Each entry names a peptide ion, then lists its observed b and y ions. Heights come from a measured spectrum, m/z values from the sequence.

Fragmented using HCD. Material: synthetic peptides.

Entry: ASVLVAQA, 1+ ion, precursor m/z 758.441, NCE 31
159.076 -- 4.00 <b2>;
218.114 -- 17.00 <y2>;
258.145 -- 50.00 <b3>;
289.151 -- 13.00 <y3>;
371.229 -- 100.00 <b4>;
388.219 -- 6.00 <y4>;
470.297 -- 32.01 <b5>;
541.334 -- 13.00 <b6>;
669.393 -- 3.00 <b7>

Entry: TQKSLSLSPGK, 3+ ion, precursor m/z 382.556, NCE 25
147.113 -- 18.99 <y1>;
151.097 -- 10.00 <y3++>;
194.613 -- 10.00 <y4++>;
204.134 -- 21.00 <y2>;
223.124 -- 1.00 <b4++>;
230.114 -- 17.00 <b2>;
251.155 -- 5.00 <y5++>;
279.666 -- 2.00 <b5++>;
294.671 -- 3.00 <y6++>;
301.187 -- 100.00 <y3>;
323.182 -- 6.00 <b6++>;
358.208 -- 5.00 <b3>;
379.724 -- 2.00 <b7++>;
388.219 -- 93.99 <y4>;
423.240 -- 3.00 <b8++>;
445.241 -- 12.00 <b4>;
458.777 -- 26.00 <y9++>;
501.303 -- 25.00 <y5>;
522.806 -- 5.00 <y10++>;
558.325 -- 6.00 <b5>;
588.335 -- 32.01 <y6>;
645.357 -- 18.99 <b6>;
701.419 -- 3.00 <y7>;
758.441 -- 3.00 <b7>;
788.451 -- 8.00 <y8>

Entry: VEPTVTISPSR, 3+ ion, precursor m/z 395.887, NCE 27
175.119 -- 5.00 <y1>;
180.106 -- 6.00 <y3++>;
223.622 -- 21.00 <y4++>;
229.118 -- 22.00 <b2>;
262.151 -- 10.00 <y2>;
280.164 -- 15.00 <y5++>;
359.204 -- 77.00 <y3>;
427.219 -- 4.00 <b4>;
446.236 -- 100.00 <y4>;
526.287 -- 6.00 <b5>;
559.320 -- 21.00 <y5>;
627.335 -- 16.00 <b6>;
660.367 -- 17.00 <y6>;
759.436 -- 12.00 <y7>;
860.484 -- 5.00 <y8>

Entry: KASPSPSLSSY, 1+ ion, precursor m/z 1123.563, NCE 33
200.139 -- 4.00 <b2>;
287.171 -- 9.00 <b3>;
384.224 -- 14.00 <b4>;
471.256 -- 36.01 <b5>;
653.314 -- 100.00 <y6>;
655.341 -- 9.00 <b7>;
768.425 -- 29.00 <b8>;
837.399 -- 68.02 <y8>;
855.457 -- 22.00 <b9>;
924.431 -- 34.01 <y9>;
942.489 -- 18.01 <b10>

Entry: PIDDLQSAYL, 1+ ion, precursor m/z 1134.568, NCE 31
211.144 -- 11.00 <b2>;
326.171 -- 29.00 <b3>;
441.198 -- 100.00 <b4>;
554.282 -- 37.99 <b5>;
682.341 -- 37.99 <b6>;
769.373 -- 21.00 <b7>;
840.410 -- 14.00 <b8>